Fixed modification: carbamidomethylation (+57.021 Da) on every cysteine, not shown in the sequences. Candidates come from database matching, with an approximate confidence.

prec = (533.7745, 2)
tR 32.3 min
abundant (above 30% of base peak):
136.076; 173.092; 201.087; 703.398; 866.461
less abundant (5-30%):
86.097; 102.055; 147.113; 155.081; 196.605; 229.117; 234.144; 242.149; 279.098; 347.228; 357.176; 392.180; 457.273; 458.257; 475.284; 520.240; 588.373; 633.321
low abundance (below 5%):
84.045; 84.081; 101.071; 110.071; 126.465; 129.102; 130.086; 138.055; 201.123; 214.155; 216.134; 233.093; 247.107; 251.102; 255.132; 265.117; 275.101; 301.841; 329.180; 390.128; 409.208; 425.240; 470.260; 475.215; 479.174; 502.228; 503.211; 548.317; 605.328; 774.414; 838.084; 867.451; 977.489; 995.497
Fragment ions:
84.045 immonium E-18
84.081 immonium K-17
86.097 immonium L/I
101.071 immonium Q
102.055 immonium E
129.102 y1-18
130.086 y1-17
136.076 immonium Y
147.113 y1
173.092 a2
201.087 b2
201.123 IS internal
214.155 IQ-28 internal
216.134 y2-18
229.117 DI internal
234.144 y2
242.149 IQ internal
251.102 YD-28 internal
279.098 YD internal
329.180 QIS internal
347.228 y3
357.176 DIQ internal
392.180 YDI internal
457.273 y4-18
458.257 y4-17
470.260 DIQI internal
475.284 y4
479.174 b4
520.240 YDIQ internal
588.373 y5
703.398 y6
866.461 y7
977.489 y8-18
995.497 y8
Candidate: AEYDIQISK, 99%
Molecular formula: C47H75N11O17 | Precursor mass error: +0.2 ppm | Backbone bonds with an ion: 8 of 8 | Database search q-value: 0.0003 | Organism: Sordaria macrospora

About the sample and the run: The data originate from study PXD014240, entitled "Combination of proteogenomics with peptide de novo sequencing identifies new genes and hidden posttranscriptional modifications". The sample comes from Sordaria macrospora. Digestion of the proteins employed trypsin.